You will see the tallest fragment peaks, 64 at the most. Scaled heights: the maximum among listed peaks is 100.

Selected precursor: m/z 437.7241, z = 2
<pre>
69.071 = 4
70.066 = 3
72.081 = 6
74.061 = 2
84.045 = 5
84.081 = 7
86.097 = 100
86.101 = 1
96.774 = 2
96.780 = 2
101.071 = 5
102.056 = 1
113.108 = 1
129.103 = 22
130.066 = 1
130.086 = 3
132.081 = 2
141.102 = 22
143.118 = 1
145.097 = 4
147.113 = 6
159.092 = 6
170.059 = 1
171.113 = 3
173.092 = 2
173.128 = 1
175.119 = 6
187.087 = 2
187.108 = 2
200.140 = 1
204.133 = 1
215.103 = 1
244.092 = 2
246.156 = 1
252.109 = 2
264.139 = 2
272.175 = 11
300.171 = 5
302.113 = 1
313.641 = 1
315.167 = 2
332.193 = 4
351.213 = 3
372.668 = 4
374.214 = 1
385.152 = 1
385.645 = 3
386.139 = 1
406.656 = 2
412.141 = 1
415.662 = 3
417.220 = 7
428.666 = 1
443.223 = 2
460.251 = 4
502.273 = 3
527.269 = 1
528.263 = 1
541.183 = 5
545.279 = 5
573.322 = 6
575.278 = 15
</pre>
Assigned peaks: [(147.113, "y1+ +K"), (204.133, "y2+ +G"), (332.193, "y3+ +Q"), (460.251, "y4+ +Q"), (575.278, "y5+ +D"), (300.171, "b2+ +IW"), (129.103, "y1-H2O+"), (130.086, "y1-NH3+"), (187.108, "y2-NH3+"), (315.167, "y3-NH3+"), (443.223, "y4-NH3+"), (372.668, "y6-NH3++"), (272.175, "a2+"), (244.092, "internal-DQ"), (302.113, "internal-WD"), (84.045, "Imm-Q-NH3"), (84.081, "Imm-K-NH3"), (86.097, "Imm-L/I"), (101.071, "Imm-Q"), (159.092, "Imm-W")]
Plausible peptides:
1) IWDQQGK | 98%
Chemical formula: C39H59N11O12; Calculated mass: 873.4345 Da; Precursor mass error: -0.9 ppm; Cleavages seen: 5 of 6
Further peaks fit a co-eluting peptide: NHC[Carbamidomethyl]EILQGNAR, 3+, precursor 437.88. Ions: y1+ 175.119, y2+ 246.156, b2+ 252.109, b3+ 412.141, y4+ 417.220, b4+ 541.183, y5+ 545.279

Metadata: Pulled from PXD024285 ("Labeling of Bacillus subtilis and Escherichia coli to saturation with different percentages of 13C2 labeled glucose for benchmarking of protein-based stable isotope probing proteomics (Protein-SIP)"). Species in the dataset: Escherichia coli and Bacillus subtilis subsp. subtilis 6051-HGW. Peptides were generated by digestion with trypsin. Spectra were recorded on Q Exactive Plus using HCD fragmentation.